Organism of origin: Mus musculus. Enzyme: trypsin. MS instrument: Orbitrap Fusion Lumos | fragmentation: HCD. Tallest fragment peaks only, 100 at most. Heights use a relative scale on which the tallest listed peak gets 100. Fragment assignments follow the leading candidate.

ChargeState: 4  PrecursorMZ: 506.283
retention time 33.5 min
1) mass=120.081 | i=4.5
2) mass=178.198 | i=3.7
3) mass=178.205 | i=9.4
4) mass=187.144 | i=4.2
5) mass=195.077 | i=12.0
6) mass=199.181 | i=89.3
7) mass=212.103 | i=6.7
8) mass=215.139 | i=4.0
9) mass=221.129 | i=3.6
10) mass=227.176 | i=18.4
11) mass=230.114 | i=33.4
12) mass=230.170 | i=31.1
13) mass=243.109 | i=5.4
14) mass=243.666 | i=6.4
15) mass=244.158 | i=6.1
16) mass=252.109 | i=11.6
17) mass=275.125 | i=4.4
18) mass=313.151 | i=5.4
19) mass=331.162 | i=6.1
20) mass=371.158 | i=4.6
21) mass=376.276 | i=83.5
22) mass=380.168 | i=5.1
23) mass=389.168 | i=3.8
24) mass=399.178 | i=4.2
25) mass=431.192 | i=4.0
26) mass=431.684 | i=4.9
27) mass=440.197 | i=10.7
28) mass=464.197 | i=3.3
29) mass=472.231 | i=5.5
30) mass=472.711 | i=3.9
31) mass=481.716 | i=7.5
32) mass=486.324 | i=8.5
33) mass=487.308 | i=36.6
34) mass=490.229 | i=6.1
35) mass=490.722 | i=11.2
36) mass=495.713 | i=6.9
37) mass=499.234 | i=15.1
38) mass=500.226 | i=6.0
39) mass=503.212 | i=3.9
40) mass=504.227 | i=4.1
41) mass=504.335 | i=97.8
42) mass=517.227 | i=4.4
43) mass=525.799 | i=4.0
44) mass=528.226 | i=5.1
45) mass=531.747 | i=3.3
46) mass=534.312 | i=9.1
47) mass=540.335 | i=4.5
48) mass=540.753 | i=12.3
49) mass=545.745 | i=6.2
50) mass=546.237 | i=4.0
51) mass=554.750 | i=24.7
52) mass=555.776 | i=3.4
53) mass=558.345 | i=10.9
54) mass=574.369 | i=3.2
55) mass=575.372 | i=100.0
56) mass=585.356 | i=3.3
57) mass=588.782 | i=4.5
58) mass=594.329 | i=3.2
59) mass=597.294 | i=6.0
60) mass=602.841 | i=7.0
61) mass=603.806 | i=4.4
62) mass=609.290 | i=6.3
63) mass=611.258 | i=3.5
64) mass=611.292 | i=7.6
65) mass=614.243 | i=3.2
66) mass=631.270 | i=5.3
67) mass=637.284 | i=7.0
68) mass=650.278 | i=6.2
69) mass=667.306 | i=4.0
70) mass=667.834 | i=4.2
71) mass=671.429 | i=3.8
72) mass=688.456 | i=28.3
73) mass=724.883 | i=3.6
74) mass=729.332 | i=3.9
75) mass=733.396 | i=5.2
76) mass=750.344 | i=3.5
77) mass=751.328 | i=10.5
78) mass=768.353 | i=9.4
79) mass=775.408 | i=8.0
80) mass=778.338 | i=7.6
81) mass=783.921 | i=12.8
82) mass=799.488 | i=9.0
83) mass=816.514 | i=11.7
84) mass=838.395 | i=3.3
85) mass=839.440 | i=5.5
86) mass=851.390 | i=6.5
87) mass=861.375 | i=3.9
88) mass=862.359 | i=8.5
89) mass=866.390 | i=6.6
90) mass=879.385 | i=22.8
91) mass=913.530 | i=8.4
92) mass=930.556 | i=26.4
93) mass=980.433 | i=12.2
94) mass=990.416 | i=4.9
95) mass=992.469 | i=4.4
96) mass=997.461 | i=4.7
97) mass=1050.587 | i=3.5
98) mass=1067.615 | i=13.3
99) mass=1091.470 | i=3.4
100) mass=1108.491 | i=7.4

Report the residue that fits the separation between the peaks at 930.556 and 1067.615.
Delta = 137.059; match: histidine (H) (residue mass 137.059).

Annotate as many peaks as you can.
376.276 y1+ +K[TMT6plex] | 504.335 y2+ +Q | 575.372 y3+ +A | 688.456 y4+ +L | 816.514 y5+ +Q | 930.556 y6+ +N | 1067.615 y7+ +H | 534.312 y7++ | 602.841 y8++ +H | 733.396 y10++ +FN | 783.921 y11++ +T | 227.176 b2+ +LI | 603.806 b10++ | 667.834 b11++ +Q | 486.324 y2-H2O+ | 487.308 y2-NH3+ | 244.158 y2-NH3++ | 558.345 y3-NH3+ | 671.429 y4-NH3+ | 799.488 y5-NH3+ | 913.530 y6-NH3+ | 1050.587 y7-NH3+ | 525.799 y7-NH3++ | 594.329 y8-NH3++ | 724.883 y10-NH3++ | 775.408 y11-NH3++ | 839.440 y12-NH3++ | 199.181 a2+ | 187.144 internal IT-CO | 212.103 internal TQ-H2O | 215.139 internal IT | 230.114 internal TQ | 243.109 internal NQ | 252.109 internal NH | 275.125 internal HH | 313.151 internal TQT-H2O | 331.162 internal TQT | 380.168 internal HNQ | 389.168 internal NHH | 399.178 internal FNH | 500.226 internal TFNH | 503.212 internal NHHN | 517.227 internal HHNQ | 120.081 immonium F | 230.170 tag ion

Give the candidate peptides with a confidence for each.
LITQTFNHHNQLAQK[TMT6plex]
Reliability: near certain

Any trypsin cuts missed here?
Zero.

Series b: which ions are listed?
b2, b10 and b11.

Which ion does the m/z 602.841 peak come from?
That peak, m/z 602.841, is y8++: the last 8 residues (HHNQLAQK), charge 2+.

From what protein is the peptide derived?
Nuclear migration protein nudC (Nudc, O35685), residues 54 to 68.